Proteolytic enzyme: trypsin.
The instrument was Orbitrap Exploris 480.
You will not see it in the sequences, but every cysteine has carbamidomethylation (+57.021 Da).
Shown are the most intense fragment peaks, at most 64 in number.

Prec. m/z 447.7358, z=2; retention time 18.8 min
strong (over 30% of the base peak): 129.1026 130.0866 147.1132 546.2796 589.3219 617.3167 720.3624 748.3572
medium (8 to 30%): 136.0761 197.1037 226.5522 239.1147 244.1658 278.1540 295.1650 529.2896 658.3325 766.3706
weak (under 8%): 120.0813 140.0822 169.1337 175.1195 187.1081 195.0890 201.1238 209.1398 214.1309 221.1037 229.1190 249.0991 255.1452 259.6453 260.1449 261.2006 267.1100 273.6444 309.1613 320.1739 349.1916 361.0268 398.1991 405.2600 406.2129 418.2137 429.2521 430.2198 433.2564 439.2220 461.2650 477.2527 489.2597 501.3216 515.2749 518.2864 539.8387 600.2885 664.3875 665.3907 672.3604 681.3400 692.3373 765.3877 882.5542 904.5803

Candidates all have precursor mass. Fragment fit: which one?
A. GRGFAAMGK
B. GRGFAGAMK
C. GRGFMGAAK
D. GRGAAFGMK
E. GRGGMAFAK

The answer is B. Ion types: b and y; matched: 8 for A, 13 for B, 6 for C, 7 for D and 4 for E.

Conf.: 99%
Assigned peaks:
m/z 120.0813: Imm-F
m/z 129.1026: y(1)-H2O
m/z 130.0866: y(1)-NH3
m/z 147.1132: y(1)
m/z 197.1037: b(2)-NH3
m/z 214.1309: b(2)
m/z 260.1449: y(2)-H2O
m/z 273.6444: b(6)^2
m/z 278.1540: y(2)
m/z 309.1613: b(7)^2
m/z 349.1916: y(3)
m/z 406.2129: y(4)
m/z 439.2220: p-NH3^2
m/z 461.2650: a(5)
m/z 477.2527: y(5)
m/z 489.2597: b(5)
m/z 518.2864: a(6)
m/z 546.2796: b(6)
m/z 589.3219: a(7)
m/z 600.2885: b(7)-NH3
m/z 617.3167: b(7)
m/z 681.3400: y(7)
m/z 720.3624: a(8)
m/z 748.3572: b(8)